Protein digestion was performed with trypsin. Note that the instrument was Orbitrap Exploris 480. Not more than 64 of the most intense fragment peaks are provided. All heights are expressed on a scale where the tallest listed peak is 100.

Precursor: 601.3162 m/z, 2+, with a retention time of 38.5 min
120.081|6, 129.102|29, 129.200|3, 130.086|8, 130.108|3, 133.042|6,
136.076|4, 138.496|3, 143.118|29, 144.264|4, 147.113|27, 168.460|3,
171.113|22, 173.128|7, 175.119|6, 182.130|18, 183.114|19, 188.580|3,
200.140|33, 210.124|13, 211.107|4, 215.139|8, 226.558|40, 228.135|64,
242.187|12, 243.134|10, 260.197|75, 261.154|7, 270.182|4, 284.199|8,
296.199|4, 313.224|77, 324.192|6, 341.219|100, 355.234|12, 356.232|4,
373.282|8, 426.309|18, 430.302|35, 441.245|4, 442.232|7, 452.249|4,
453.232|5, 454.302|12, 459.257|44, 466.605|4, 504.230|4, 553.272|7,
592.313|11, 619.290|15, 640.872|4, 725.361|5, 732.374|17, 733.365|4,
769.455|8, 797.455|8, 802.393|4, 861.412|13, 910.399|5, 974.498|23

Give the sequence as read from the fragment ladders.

Taking the precursor at m/z 601.3162 with its charge of 2+, we get a neutral mass of 1200.618 Da.

The y series is read from the C-terminus and starts from water plus a proton (19.018):
y1 147.113: +128.095 = K
y2 261.154: +114.041 = N
y4 459.257: +198.103 = possibly P + T
y5 619.290: +160.033 = C(+57.02)
y6 732.374: +113.084 = L/I
y7 861.412: +129.038 = E
y8 974.498: +113.086 = L/I
End of the y ladder to MH+: 227.13 = possibly A + R, or L/I + N, or Q + V

b ladder (N-terminus first), start = proton (1.007):
b2 228.135: +227.128 = possibly A + R, or L/I + N, or Q + V
b3 341.219: +113.084 = L/I

Combined: <227.128>LELC[Carbamidomethyl]<198.103>NK. These steps give only the mass of each gap. L stands for leucine or isoleucine, which have the same mass.

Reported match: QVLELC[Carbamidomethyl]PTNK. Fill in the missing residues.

227.128: QV, 227.127 by calculation
198.103: PT, 198.100 by calculation
Whole peptide: calculated 1200.617 Da, measured 1200.618.

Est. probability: 99%
Labelled peaks:
| m/z | ion |
|---|---|
| 341.219 | b3 |
| 313.224 | a3 |
| 228.135 | b2 |
| 459.257 | y4 |
| 200.140 | a2 |
| 129.102 | y1-H2O |
| 147.113 | y1 |
| 974.498 | y8 |
| 732.374 | y6 |
| 619.290 | y5 |
| 210.124 | b2-H2O |
| 861.412 | y7 |
| 592.313 | parent-H2O^2+ |
| 243.134 | int. LE |
| 130.086 | y1-NH3 |
| 215.139 | int. LE-CO |
| 261.154 | y2 |
| 442.232 | y4-NH3 |
| 324.192 | b3-NH3 |
| 133.042 | imm(C(cam)) |
| 453.232 | b4-NH3 |
| 725.361 | b6-H2O |
| 452.249 | b4-H2O |
| 441.245 | y4-H2O |
| 211.107 | b2-NH3 |